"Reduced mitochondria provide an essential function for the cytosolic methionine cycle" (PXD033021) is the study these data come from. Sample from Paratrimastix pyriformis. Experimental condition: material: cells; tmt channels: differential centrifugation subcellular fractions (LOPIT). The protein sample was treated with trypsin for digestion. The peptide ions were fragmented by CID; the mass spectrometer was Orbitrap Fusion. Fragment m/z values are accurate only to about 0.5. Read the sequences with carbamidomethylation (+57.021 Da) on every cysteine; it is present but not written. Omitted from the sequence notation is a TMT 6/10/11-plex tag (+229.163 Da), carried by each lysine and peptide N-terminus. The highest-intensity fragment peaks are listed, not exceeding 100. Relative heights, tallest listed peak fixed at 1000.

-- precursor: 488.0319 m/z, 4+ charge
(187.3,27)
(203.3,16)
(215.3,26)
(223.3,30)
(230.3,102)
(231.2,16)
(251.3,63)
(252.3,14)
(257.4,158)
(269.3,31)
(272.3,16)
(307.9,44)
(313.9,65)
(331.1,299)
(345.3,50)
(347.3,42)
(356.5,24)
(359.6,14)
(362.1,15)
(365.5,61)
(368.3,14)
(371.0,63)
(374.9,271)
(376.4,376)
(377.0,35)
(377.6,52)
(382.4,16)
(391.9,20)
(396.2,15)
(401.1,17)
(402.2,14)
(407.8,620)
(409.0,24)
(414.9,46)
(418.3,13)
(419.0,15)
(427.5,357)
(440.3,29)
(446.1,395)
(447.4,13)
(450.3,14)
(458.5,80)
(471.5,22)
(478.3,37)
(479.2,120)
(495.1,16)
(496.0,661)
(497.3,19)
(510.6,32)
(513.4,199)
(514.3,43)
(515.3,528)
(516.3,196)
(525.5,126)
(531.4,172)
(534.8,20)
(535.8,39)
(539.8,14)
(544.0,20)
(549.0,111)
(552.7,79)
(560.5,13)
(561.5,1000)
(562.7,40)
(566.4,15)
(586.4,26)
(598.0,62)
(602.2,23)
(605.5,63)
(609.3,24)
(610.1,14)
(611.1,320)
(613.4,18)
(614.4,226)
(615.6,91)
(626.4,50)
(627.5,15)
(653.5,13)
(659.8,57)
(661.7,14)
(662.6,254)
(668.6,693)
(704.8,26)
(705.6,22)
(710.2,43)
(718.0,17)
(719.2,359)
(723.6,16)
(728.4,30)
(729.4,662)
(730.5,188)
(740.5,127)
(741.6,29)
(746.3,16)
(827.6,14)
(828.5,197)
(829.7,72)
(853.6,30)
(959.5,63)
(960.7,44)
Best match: DLGVDVMHLNLHK
Estimated probability: 99%
PTMs: only the fixed ones
Precursor mass error: +0.8 ppm
Bond coverage: 11 of 12
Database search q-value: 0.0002
Measured neutral mass: 1948.098 Da
Stretches of unproven order: L2-G3
Marked peaks:
257.4,y_2²⁺
331.1,y_6³⁺
345.3,b_1
374.9,y_7³⁺
376.4,y_1
407.8,y_8³⁺
414.9,b_6²⁺
427.5,y_5²⁺
440.3,b_2-H2O
446.1,y_9³⁺
479.2,y_10³⁺
496.0,y_6²⁺
513.4,y_2
514.3,y_2 isotope
515.3,b_3
516.3,b_3 isotope
525.5,b_12³⁺
549.0,b_8²⁺
561.5,y_7²⁺
605.5,b_9²⁺
611.1,y_8²⁺
614.4,b_4
615.6,b_4 isotope
626.4,y_3
627.5,y_3 isotope
662.6,b_10²⁺
668.6,y_9²⁺
719.2,b_11²⁺
729.4,b_5
730.5,b_5 isotope
740.5,y_4
741.6,y_4 isotope
828.5,b_6
829.7,b_6 isotope
853.6,y_5
959.5,b_7